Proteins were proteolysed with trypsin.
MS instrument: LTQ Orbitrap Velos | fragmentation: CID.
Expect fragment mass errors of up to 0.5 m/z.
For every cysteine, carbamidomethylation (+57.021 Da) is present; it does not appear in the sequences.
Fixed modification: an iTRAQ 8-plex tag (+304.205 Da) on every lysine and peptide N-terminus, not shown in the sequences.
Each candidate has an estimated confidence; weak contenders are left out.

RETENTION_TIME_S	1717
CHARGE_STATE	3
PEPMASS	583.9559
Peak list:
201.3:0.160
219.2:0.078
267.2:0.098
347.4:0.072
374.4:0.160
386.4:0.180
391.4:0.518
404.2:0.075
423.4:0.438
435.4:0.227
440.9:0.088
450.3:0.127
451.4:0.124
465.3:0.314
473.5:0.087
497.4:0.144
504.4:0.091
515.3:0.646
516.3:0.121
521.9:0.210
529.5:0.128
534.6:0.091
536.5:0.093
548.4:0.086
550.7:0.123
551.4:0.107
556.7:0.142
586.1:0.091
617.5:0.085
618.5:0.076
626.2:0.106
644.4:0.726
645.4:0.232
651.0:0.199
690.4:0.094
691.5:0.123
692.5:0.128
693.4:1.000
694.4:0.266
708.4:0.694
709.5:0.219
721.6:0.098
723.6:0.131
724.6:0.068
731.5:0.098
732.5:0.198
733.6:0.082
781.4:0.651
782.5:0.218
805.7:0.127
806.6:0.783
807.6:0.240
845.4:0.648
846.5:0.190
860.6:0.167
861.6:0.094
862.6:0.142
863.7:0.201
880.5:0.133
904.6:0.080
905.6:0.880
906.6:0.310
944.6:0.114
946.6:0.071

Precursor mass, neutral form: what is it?
1748.846 Da [(m/z − 1.00728) × 3].

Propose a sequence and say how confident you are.
CVELVHEEM(+15.99)QR (prob. 99%)

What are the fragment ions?
450.3	y3
708.4	y5
845.4	y6
423.4	y6 2+
944.6	y7
529.5	y8 2+
465.3	b1
693.4	b3
806.6	b4
905.6	b5
521.9	b6 2+
651.0	b8 2+
536.5	a2
694.4	b3 M+1
709.5	y5 M+1
807.6	b4 M+1
846.5	y6 M+1
906.6	b5 M+1

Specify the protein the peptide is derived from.
Dynamin-1-like protein (Dnm1l, O35303, Rattus norvegicus), residues 444 to 454.